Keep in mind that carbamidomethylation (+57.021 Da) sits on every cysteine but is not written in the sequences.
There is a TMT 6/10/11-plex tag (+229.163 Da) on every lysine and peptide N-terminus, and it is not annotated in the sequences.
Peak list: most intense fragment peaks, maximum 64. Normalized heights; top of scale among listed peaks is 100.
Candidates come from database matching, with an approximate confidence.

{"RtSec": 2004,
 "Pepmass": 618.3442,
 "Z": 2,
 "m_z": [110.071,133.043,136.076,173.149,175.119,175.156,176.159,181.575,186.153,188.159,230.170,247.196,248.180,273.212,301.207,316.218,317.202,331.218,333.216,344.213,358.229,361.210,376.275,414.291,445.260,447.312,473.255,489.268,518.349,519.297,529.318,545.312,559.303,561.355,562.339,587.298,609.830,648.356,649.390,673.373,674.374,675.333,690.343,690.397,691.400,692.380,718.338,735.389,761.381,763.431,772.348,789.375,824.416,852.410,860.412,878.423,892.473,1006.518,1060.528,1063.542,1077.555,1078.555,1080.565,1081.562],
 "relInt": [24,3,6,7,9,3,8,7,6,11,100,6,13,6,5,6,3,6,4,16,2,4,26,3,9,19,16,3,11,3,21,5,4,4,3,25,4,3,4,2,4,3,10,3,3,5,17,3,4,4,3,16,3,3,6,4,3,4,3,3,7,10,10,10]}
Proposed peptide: NENMAAK - near certain
Modifications: only the fixed ones; Theoretical neutral mass: 1234.6746 Da; Precursor error: -0.6 ppm; Share of listed intensity explained: 54%; Bonds covered: 6 of 6; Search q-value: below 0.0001; Residues whose order the peaks leave open: none
Assigned peaks: 230.170 [whole tag], 376.275 [y(1)], 587.298 [b(3)], 447.312 [y(2)], 718.338 [b(4)], 344.213 [b(1)], 473.255 [b(2)], 789.375 [b(5)], 518.349 [y(3)], 690.343 [a(4)], 445.260 [a(2)], 316.218 [a(1)], 860.412 [b(6)], 649.390 [y(4)], 559.303 [a(3)], 761.381 [a(5)], 763.431 [y(5)], 609.830 [precursor-NH3^2+], 892.473 [y(6)], 772.348 [b(5)-NH3]

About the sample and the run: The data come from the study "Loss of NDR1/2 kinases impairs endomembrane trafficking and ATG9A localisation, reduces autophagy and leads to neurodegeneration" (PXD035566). The sample derives from Mus musculus. Cleavage enzyme: trypsin. The mass spectrometer used was Orbitrap Eclipse, with HCD as the fragmentation method.